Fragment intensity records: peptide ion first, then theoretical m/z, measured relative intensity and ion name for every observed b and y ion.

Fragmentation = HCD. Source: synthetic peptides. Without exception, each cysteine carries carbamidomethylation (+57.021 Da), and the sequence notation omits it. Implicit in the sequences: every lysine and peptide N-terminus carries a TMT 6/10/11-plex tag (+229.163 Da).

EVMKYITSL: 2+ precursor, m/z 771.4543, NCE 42
132.10	4	y1
219.13	9	y2
320.18	1	y3
359.21	100	b1
458.28	70	b2
473.79	77	b4++
555.33	96	b5++
589.32	49	b3
611.87	40	b6++
662.39	17	b7++
705.91	5	b8++
946.58	6	b4
1084.63	7	y7
1109.64	4	b5
1183.70	5	y8

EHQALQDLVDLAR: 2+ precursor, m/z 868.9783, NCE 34
175.12	56	y1
359.21	33	b1
359.24	89	y3
496.27	56	b2
526.27	44	b7++
582.81	22	b8++
624.33	44	b3
686.42	89	y6
689.86	67	b10++
695.37	44	b4
801.45	11	y7
808.45	22	b5
929.51	22	y8
936.51	22	b6
1042.59	22	y9
1051.54	67	b7
1113.63	56	y10
1241.68	33	y11
1378.72	100	b10
1562.84	11	b12

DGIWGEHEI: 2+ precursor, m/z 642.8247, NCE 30
132.10	2	y1
261.14	1	y2
345.20	8	b1
398.20	19	y3
402.22	2	b2
512.76	83	b7++
515.30	13	b3
527.25	1	y4
577.28	100	b8++
584.27	4	y5
701.38	8	b4
758.40	9	b5
770.35	3	y6
887.45	42	b6
940.45	1	y8
1024.51	4	b7

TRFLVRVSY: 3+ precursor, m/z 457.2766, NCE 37
182.08	75	y1
244.16	57	b2++
269.11	35	y2
317.70	12	b3++
331.22	18	b1
374.24	73	b4++
423.77	47	b5++
501.82	6	b6++
520.31	6	y8++
524.28	29	y4
551.36	8	b7++
623.35	100	y5
736.44	59	y6
747.47	8	b4
846.54	18	b5
883.50	49	y7

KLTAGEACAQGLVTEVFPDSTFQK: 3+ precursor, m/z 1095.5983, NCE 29
376.28	14	y1
465.31	1	b5++
504.33	12	y2
526.28	13	y7++
529.83	5	b6++
565.35	4	b7++
587.43	3	b1
599.82	6	y8++
645.37	19	b8++
651.40	10	y3
680.89	20	b9++
700.51	3	b2
744.92	42	b10++
752.45	6	y4
773.43	93	b11++
801.56	2	b3
829.97	81	b12++
839.48	21	y5
872.60	3	b4
879.50	57	b13++
930.03	19	b14++
954.51	8	y6
994.55	34	b15++
1044.08	26	b16++
1051.56	100	y7
1058.66	8	b6
1117.62	9	b17++
1129.70	6	b7
1198.63	57	y8
1289.73	7	b8
1297.70	21	y9
1360.77	9	b9
1426.74	12	y10
1488.82	8	b10
1527.79	32	y11
1545.85	7	b11
1626.86	11	y12
1658.93	7	b12
1758.00	5	b13
1796.96	5	y14

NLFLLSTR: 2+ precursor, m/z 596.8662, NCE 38
175.12	94	y1
276.17	9	y2
344.21	64	b1
363.20	14	y3
457.30	56	b2
476.28	14	y4
589.37	19	y5
604.37	100	b3
717.45	94	b4
736.44	26	y6
830.53	33	b5
849.52	21	y7
917.57	13	b6

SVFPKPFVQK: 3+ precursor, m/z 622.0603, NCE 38
302.21	1	y3++
317.20	43	b1
376.28	44	y1
416.27	57	b2
424.27	7	y5++
504.33	44	y2
509.33	100	b5++
557.85	3	b6++
563.34	71	b3
602.89	8	y6++
603.40	40	y3
631.39	34	b7++
651.42	91	y7++
660.39	4	b4
680.92	17	b8++
724.96	36	y8++
744.95	13	b9++
750.47	11	y4
774.49	11	y9++
847.52	90	y5
1017.65	5	b5
1204.78	4	y6
1301.83	7	y7

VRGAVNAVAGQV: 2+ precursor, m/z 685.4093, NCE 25
246.14	8	y2
303.17	8	y3
374.20	10	y4
413.76	1	b6++
449.28	5	b7++
473.27	2	y5
485.34	1	b2
498.81	22	b8++
534.33	31	b9++
562.84	15	b10++
626.87	100	b11++
658.35	1	y7
712.47	3	b5
826.51	2	b6
897.55	3	b7
996.62	13	b8
1067.65	11	b9
1124.67	6	b10

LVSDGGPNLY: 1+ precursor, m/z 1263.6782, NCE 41
343.25	100	b1
442.32	35	b2
529.35	12	b3
644.38	48	b4
701.40	17	b5
758.42	12	b6
855.48	1	b7
969.52	5	b8

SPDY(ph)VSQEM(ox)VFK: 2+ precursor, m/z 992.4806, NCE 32
317.20	100	b1
376.28	55	y1
523.34	42	y2
529.28	63	b3
622.41	16	y3
769.45	8	y4
772.31	15	b4
834.38	7	y11++
871.38	18	b5
898.49	5	y5
958.41	5	b6
1026.55	4	y6
1086.47	7	b7
1113.58	11	y7
1212.65	3	y8
1215.51	13	b8
1362.55	4	b9
1455.68	6	y9
1461.62	5	b10
1608.69	3	b11
1667.76	9	y11

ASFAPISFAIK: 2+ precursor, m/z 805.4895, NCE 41
301.21	44	b1
376.28	100	y1
388.24	77	b2
489.36	28	y2
535.31	93	b3
560.40	26	y3
606.34	89	b4
703.40	11	b5
707.47	13	y4
794.50	27	y5
816.48	15	b6
903.51	16	b7
907.58	4	y6
1004.63	32	y7
1050.58	8	b8
1075.67	6	y8
1121.62	10	b9
1222.74	3	y9
1234.70	2	b10